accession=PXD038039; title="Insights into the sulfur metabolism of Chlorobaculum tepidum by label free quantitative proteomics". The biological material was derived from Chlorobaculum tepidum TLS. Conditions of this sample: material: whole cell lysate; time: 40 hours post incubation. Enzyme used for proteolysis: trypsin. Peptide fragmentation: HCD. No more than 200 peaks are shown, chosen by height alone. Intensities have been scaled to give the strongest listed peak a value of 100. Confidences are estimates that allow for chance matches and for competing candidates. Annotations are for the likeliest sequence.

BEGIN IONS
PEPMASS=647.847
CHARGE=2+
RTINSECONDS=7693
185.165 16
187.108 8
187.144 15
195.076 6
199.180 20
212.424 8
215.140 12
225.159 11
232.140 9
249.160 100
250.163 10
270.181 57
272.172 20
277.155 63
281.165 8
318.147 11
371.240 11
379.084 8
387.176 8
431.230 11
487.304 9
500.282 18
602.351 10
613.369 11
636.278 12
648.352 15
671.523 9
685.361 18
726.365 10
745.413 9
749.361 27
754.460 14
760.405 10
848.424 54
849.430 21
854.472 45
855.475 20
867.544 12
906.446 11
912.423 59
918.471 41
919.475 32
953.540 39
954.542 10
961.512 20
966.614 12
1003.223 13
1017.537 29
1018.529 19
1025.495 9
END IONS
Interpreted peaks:
272.17  y2
371.24  y3
500.28  y4
613.37  y5
760.41  y6
431.23  y7 2+
918.47  y8
1017.54  y9
277.16  b2
854.47  y8-CH4SO
953.54  y9-CH4SO
249.16  a2
250.16  a2 isotope
855.48  y8-CH4SO isotope
919.48  y8 isotope
954.54  y9-CH4SO isotope
Best hit: YLVGTM[+15.9949]IEVPR isolated at M+1 - 90%
Modified residues: oxidation on M6 | Formula: C58H96N14O17S | Theoretical neutral mass: 1292.6799 Da | Bonds covered: 8 of 10 | Precursor neutral mass: 1293.679 Da (M+1 peak)
Probable co-eluting peptide: GVLIYLM[+15.9949]QEGR, 2+, precursor 647.84. Ions: y2 232.14, b3 270.18, y5 636.28, y6 749.36, y7 912.42